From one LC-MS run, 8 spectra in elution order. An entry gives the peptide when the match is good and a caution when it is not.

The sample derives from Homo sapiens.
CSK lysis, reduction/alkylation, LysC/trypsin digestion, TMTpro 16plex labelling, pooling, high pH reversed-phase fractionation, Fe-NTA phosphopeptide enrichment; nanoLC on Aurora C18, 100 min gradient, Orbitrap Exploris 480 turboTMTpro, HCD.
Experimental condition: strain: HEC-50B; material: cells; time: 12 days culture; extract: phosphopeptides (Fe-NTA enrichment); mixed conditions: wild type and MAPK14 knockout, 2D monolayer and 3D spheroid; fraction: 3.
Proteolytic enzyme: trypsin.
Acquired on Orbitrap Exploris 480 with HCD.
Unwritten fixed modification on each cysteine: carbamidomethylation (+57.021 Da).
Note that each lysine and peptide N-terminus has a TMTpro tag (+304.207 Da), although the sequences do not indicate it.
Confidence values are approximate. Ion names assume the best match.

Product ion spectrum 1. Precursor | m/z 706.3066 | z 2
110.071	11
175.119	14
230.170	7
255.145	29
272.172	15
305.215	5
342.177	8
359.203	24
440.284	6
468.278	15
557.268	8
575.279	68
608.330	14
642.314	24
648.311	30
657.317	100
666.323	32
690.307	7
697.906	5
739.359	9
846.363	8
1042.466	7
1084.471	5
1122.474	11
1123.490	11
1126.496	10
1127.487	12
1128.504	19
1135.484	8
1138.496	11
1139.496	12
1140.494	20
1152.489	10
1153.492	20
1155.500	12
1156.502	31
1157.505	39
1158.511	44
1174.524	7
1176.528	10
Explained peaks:
175.119	y(1)
255.145	y(2)-NH3
272.172	y(2)
305.215	intact tag
342.177	y(3)-NH3
359.203	y(3)
440.284	a(1)
468.278	b(1)
557.268	y(5)-H2O
575.279	y(5)
657.317	precursor-H3PO4++
690.307	y(6)
739.359	b(4)-H3PO4
846.363	y(8)-H3PO4
1042.466	b(7)-H3PO4
Suggested sequence: YSS[Phospho]DSESPR
Reliability: toss-up, 55%
Close rivals: YS[Phospho]SDSESPR, toss-up, 45%
The peaks do not settle the modification site.

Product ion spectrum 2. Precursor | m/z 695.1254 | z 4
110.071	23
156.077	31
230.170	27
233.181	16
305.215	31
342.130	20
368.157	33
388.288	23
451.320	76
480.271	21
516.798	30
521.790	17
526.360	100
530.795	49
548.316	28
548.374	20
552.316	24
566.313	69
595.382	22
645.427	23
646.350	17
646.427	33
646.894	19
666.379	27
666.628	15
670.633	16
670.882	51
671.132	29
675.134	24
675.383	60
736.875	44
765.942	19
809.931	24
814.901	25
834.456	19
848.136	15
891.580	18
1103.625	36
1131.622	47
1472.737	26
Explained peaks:
305.215	intact tag
342.130	internal PED
451.320	y(1)
480.271	b(6)++
521.790	b(7)-H2O++
526.360	y(4)++
530.795	b(7)++
566.313	b(8)++
646.427	a(3)
670.633	precursor-H3PO4++++
736.875	b(11)++
814.901	b(13)-H3PO4++
1103.625	a(8)
1131.622	b(8)
1472.737	b(11)
Suggested sequence: RVNNGNTAPEDSS[Phospho]PAKK
Reliability: likely, 80%
Close rivals: RVNNGNTAPEDS[Phospho]SPAKK, long shot, 5%
The peaks do not settle the modification site.

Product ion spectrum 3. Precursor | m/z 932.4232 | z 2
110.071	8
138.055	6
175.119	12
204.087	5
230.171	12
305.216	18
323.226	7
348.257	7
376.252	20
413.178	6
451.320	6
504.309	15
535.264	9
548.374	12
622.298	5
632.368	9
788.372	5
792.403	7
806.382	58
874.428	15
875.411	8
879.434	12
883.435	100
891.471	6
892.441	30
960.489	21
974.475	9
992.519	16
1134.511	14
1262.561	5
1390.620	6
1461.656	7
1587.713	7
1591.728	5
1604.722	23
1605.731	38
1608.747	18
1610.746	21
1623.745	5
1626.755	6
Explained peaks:
175.119	y(1)
305.216	intact tag
348.257	a(1)
376.252	b(1)
504.309	b(2)
535.264	y(4)
622.298	y(5)
632.368	b(3)
788.372	y(7)-H2O
792.403	b(4)
806.382	y(7)
875.411	y(8)-H3PO4
883.435	precursor-H3PO4++
891.471	b(5)
960.489	b(6)-H3PO4
974.475	y(9)-H3PO4
1134.511	y(10)-H3PO4
1262.561	y(11)-H3PO4
1390.620	y(12)-H3PO4
Suggested sequence: AQQCVS[Phospho]PSSSLCR
Reliability: near certain, 99%
Close rivals: nothing close
Calculated monoisotopic mass: 1862.8341 Da

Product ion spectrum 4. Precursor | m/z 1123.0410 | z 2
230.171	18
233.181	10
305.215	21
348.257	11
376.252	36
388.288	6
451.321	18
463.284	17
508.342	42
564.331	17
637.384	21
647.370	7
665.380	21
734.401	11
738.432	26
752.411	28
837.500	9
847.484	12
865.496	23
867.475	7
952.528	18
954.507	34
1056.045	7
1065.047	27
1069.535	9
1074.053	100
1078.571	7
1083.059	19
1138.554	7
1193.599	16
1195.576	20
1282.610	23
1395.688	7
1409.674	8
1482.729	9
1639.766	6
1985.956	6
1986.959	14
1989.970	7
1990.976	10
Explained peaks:
305.215	intact tag
348.257	a(1)
376.252	b(1)
451.321	y(1)
463.284	b(2)
508.342	y(2)
564.331	b(3)
637.384	y(3)
647.370	b(4)-H2O
665.380	b(4)
734.401	b(5)-H2O
738.432	y(4)
752.411	b(5)
837.500	a(6)
847.484	b(6)-H2O
865.496	b(6)
867.475	y(5)
952.528	b(7)
954.507	y(6)
1069.535	y(7)
1074.053	precursor-H3PO4++
1078.571	b(9)-H3PO4
1138.554	y(8)-H3PO4
1193.599	b(10)-H3PO4
1195.576	y(9)-H3PO4
1282.610	y(10)-H3PO4
1395.688	y(11)-H3PO4
1409.674	b(12)-H3PO4
1482.729	y(12)-H3PO4
1639.766	b(14)-H3PO4
Suggested sequence: ASTTSLSGS[Phospho]DSETEGK
Reliability: near certain, 99%
Close rivals: nothing close
Calculated monoisotopic mass: 2244.0656 Da

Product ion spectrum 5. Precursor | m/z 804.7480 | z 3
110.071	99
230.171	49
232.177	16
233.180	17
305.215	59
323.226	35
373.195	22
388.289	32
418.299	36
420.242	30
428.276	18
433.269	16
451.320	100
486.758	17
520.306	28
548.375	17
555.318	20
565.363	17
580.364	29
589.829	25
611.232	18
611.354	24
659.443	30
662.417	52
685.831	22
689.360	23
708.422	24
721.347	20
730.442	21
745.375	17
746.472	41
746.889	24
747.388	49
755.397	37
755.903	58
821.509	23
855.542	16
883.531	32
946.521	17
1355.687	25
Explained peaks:
110.071	Imm-H
305.215	intact tag
418.299	b(1)
433.269	b(5)-H2O++
451.320	y(1)
555.318	b(7)++
580.364	y(2)
589.829	b(8)-H3PO4++
659.443	b(3)
708.422	y(3)
746.472	b(4)
747.388	b(11)-H3PO4++
821.509	y(4)
855.542	a(5)
883.531	b(5)
Suggested sequence: LIQSHPES[Phospho]AEDLQEK
Reliability: near certain, 99%
Close rivals: nothing close
Calculated monoisotopic mass: 2411.2231 Da

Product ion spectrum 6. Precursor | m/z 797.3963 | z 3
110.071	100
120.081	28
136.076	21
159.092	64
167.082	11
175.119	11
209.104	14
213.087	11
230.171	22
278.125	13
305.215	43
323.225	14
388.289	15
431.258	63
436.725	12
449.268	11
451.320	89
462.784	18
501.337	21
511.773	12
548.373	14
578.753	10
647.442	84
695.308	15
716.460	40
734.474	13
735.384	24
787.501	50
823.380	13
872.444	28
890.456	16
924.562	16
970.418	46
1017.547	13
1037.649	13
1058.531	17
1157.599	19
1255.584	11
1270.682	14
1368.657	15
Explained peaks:
110.071	Imm-H
159.092	Imm-W
209.104	internal HA
305.215	intact tag
431.258	b(2)-H3PO4
451.320	y(1)
462.784	y(6)-H3PO4++
511.773	y(6)++
647.442	y(3)
695.308	b(4)-H2O
716.460	y(4)-H3PO4
787.501	y(5)-H3PO4
872.444	b(6)-H3PO4
924.562	y(6)-H3PO4
970.418	b(6)
1037.649	y(7)-H3PO4
1058.531	b(7)-H3PO4
1157.599	b(8)-H3PO4
1270.682	b(9)-H3PO4
1368.657	b(9)
Suggested sequence: GS[Phospho]PSQEWVIHAS[Phospho]PVK
Reliability: likely, 80%
Close rivals: GSPS[Phospho]QEWVIHAS[Phospho]PVK, long shot, 15%
The peaks do not settle the modification site.

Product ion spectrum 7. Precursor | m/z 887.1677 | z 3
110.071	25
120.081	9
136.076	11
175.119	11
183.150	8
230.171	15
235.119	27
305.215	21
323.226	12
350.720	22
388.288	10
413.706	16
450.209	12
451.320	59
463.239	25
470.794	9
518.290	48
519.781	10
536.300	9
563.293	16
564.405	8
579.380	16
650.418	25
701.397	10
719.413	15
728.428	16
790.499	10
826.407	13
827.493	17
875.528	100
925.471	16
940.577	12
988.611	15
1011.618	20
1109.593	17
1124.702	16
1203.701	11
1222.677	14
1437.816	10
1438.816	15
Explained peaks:
110.071	Imm-H
235.119	internal PH
305.215	intact tag
450.209	internal PHSQ
451.320	y(1)
518.290	b(3)-H3PO4
563.293	internal PHSQL
579.380	y(2)
650.418	y(3)
719.413	y(10)++
728.428	b(5)-H3PO4
826.407	b(5)
827.493	b(6)-H3PO4
875.528	y(5)
925.471	b(6)
940.577	b(7)-H3PO4
988.611	y(6)
1011.618	b(8)-H3PO4
1109.593	b(8)
1124.702	b(9)-H3PO4
1203.701	y(8)
1222.677	b(9)
1437.816	y(10)
1438.816	y(10) iso1
Suggested sequence: SGS[Phospho]PIVLALPHSQLPQAQK
Reliability: likely, 75%
Close rivals: S[Phospho]GSPIVLALPHSQLPQAQK, long shot, 25%
The peaks do not settle the modification site.

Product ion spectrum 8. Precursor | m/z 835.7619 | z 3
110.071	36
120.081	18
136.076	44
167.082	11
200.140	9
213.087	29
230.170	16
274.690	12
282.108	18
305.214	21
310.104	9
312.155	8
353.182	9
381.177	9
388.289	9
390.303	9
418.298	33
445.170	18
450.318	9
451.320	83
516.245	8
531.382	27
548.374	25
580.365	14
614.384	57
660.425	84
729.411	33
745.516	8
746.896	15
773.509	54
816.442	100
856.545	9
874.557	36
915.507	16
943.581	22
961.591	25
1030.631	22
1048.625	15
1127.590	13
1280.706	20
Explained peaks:
136.076	Imm-Y
213.087	internal PD
305.214	intact tag
312.155	internal PDV
390.303	a(1)
418.298	b(1)
451.320	y(1)
531.382	b(2)
614.384	y(2)
660.425	b(3)
729.411	y(3)
745.516	a(4)
773.509	b(4)
816.442	y(4)
856.545	b(5)-H2O
874.557	b(5)
915.507	y(5)
943.581	b(6)-H2O
961.591	b(6)
1048.625	b(7)
1127.590	y(7)
1280.706	b(9)-H3PO4
Suggested sequence: LLELTSSYS[Phospho]PDVSDYK
Reliability: near certain, 98%
Close rivals: nothing close
Calculated monoisotopic mass: 2504.2584 Da